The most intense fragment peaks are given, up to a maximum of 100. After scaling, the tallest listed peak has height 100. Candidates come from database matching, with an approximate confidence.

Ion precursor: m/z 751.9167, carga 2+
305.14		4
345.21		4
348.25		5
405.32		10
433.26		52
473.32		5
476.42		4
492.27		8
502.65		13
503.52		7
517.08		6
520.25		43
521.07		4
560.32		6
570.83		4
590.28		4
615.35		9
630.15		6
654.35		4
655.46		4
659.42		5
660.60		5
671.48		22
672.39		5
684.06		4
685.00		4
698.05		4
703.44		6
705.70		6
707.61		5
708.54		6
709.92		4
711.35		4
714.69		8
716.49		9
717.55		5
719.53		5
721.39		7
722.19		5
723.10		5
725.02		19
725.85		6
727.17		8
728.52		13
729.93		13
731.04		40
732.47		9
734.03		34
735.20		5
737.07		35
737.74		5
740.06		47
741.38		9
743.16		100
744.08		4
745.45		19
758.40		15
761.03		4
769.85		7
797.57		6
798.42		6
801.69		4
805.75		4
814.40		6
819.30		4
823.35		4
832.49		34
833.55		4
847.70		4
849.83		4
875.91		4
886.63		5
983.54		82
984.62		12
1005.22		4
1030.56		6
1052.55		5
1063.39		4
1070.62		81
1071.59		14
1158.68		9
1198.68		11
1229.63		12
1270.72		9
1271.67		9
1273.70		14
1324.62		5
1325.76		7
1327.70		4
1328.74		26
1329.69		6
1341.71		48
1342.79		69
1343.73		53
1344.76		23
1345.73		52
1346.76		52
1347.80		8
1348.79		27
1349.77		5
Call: [TMTpro]-QSPQSPTQAVR (0.99)
PTMs: a TMTpro tag on the N-terminus; Error: +1.0 ppm; Bond coverage: 8 of 10; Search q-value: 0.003; Source protein: Acetyl-CoA carboxylase, isoform A (Acc, A1Z784); Location: 1650-1660; Organism: Drosophila melanogaster; Observed mass: 1501.819 Da
Explained peaks: 743.16: precursor-H2O++, 983.54: y9, 1070.62: y10, 433.26: b1, 520.25: b2, 832.49: b5, 1328.74: b10, 671.48: y6, 745.45: b4, 758.40: y7, 1071.59: y10 M+1, 728.52: b4-NH3, 984.62: y9 M+1, 1229.63: b9, 405.32: a1, 741.38: y7-NH3, 1158.68: b8, 492.27: a2 or y9++, 1329.69: b10 M+1, 1030.56: b7, 814.40: b5-H2O, 672.39: y6 M+1, 473.32: y4, 1052.55: y10-H2O, 654.35: y6-NH3, 833.55: b5 M+1, 521.07: b2 M+1, 345.21: y3

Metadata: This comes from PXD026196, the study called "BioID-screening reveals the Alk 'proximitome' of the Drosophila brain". In terms of species, the sample is from Drosophila melanogaster. The protein sample was treated with trypsin for digestion. Mass spectrometer: Orbitrap Fusion Lumos. Fragmentation method: CID. Fragment m/z values are accurate only to about 0.5.